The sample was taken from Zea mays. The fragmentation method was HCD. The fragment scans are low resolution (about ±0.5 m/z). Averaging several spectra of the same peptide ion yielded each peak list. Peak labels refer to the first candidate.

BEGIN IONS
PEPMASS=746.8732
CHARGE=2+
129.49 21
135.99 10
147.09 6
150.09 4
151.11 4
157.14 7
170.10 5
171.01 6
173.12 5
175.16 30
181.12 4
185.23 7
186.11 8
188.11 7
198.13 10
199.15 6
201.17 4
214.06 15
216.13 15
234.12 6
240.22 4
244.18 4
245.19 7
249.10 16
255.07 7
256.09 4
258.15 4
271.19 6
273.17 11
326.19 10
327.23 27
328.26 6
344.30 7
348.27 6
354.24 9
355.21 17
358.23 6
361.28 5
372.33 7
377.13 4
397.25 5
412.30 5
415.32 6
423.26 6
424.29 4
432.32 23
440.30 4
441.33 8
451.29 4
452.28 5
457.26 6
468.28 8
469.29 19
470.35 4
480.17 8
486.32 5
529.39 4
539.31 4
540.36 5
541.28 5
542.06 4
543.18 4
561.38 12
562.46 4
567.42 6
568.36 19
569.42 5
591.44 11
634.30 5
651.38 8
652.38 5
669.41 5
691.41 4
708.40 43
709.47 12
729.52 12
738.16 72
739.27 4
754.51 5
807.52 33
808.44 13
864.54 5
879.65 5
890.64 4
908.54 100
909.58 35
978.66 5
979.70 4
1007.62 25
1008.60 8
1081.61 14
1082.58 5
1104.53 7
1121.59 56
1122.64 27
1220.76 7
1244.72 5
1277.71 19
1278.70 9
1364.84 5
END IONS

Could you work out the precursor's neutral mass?
The calculation (m/z − 1.00728) × 2 returns 1491.732 Da.

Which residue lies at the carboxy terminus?
R = arginine.

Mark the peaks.
y1 175.16
y3 361.28
y4 432.32
y5 561.38
y6 708.40
y7 807.52
y8 908.54
y9 1007.62
y10 1121.59
y11 1220.76
y12 1277.71
y13 1364.84
b2 216.13
b3 273.17
b4 372.33
b5 486.32
y1-H2O 157.14
y4-NH3 415.32
y6-NH3 691.41
b2-H2O 198.13
b4-H2O 354.24
b4-NH3 355.21
b5-H2O 468.28
b5-NH3 469.29
b6-H2O 567.42
b6-NH3 568.36
b7-NH3 669.41
a2 188.11
a3 245.19
precursor-H2O 2+ 738.16
b5-NH3 13C 470.35
y5 13C 562.46
b6-NH3 13C 569.42
y6 13C 709.47
y7 13C 808.44
y8 13C 909.58
y9 13C 1008.60
y10 13C 1122.64
y12 13C 1278.70

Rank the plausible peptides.
QSGVNVTVFEAADR 99%

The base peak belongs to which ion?
Assignment for m/z 908.54: y8, i.e. the last 8 residues (TVFEAADR), charge 1+.

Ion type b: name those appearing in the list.
b2, b3, b4 and b5.

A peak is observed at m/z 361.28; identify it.
mz=361.28; ion=y3; description=the last 3 residues (ADR), charge 1+